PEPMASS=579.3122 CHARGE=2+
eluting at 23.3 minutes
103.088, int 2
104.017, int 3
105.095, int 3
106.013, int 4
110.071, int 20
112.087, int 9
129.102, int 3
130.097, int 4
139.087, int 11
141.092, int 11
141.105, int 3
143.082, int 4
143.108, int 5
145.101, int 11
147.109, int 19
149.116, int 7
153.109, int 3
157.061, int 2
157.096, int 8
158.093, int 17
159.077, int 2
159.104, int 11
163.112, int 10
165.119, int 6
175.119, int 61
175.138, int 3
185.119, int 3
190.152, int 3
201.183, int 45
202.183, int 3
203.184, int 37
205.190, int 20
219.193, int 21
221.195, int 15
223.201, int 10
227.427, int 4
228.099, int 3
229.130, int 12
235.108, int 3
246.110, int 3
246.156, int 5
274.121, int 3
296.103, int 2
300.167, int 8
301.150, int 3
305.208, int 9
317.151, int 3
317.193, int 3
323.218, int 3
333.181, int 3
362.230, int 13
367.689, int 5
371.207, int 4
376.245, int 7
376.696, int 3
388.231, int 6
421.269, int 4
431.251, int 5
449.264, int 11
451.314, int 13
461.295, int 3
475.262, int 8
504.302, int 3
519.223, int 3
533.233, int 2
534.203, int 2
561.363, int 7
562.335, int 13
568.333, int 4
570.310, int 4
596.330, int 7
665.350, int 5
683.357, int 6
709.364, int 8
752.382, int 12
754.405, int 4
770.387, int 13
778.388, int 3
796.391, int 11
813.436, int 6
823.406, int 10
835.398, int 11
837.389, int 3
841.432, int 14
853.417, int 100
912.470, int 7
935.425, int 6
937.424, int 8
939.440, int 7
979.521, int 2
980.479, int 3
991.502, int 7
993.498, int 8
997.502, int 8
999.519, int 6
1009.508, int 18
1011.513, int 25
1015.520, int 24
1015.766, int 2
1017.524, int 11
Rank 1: [iTRAQ8plex]-GSFSSAAAR, probability 99%
Formula: C42[13C]7H80N15[15N]O16 | Monoisotopic mass: 1156.6143 Da | Mass error: -3.9 ppm | Precursor neutral mass: 1156.610 Da
Ion assignments: imm R-17 = 112.087, y1-17 = 158.093, y1 = 175.119, int(SSA-18) = 228.099, y2-17 = 229.130, int(SSA) = 246.110, y2 = 246.156, y3-17 = 300.167, int(SAAA) = 301.150, y3 = 317.193, b1 = 362.230, y4-17 = 371.207, y4 = 388.231, a2 = 421.269, b2-18 = 431.251, b2 = 449.264, y5 = 475.262, a3 = 568.333, prec-18^2 = 570.310, b3 = 596.330, b4-18 = 665.350, b4 = 683.357, y7 = 709.364, b5-18 = 752.382, b5 = 770.387, y8-18 = 778.388, y8 = 796.391, a6 = 813.436, b6 = 841.432, b7 = 912.470

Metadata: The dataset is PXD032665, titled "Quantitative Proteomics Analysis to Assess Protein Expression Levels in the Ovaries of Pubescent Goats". The sample is from Capra hircus. Sample conditions: strain: Anhui white goat; material: ovary; itraq mix: prepubertal and pubertal ovaries. Enzyme used for proteolysis: trypsin. Acquired on Q Exactive HF.